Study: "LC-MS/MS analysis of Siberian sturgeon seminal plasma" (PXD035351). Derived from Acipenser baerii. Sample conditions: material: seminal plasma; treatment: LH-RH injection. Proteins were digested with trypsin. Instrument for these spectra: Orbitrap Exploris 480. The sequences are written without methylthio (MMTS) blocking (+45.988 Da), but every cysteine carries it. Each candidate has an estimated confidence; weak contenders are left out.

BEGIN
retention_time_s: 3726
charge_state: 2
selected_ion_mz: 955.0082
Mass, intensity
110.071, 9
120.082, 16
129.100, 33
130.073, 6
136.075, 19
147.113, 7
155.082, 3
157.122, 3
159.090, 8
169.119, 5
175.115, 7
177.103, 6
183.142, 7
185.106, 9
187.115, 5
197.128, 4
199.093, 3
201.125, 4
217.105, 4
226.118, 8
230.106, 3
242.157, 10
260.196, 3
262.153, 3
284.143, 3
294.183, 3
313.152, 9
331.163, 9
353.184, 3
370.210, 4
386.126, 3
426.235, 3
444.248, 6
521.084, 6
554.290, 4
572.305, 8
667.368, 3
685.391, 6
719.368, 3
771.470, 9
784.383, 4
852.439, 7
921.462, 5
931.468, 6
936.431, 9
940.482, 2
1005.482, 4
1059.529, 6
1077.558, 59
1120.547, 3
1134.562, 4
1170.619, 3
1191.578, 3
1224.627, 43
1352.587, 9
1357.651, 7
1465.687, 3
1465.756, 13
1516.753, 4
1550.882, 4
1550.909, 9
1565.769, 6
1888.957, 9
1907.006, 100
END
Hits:
1. TTQIQIFPQGGETTLFK | high
Modified residues: none | Chemical formula: C87H137N21O27 | Calculated monoisotopic mass: 1907.9993 Da | Bond coverage: 8 of 16 | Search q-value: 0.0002 | Precursor neutral mass: 1908.002 Da
Annotated peaks: 120.082 imm F | 147.113 y1 | 294.183 y2 | 313.152 b3-H2O | 331.163 b3 | 370.210 internal QIQ | 426.235 b4-H2O | 444.248 b4 | 554.290 b5-H2O | 572.305 b5 | 667.368 b6-H2O | 685.391 b6 | 852.439 y8 | 1059.529 y10-H2O | 1077.558 y10 | 1224.627 y11 | 1465.756 y13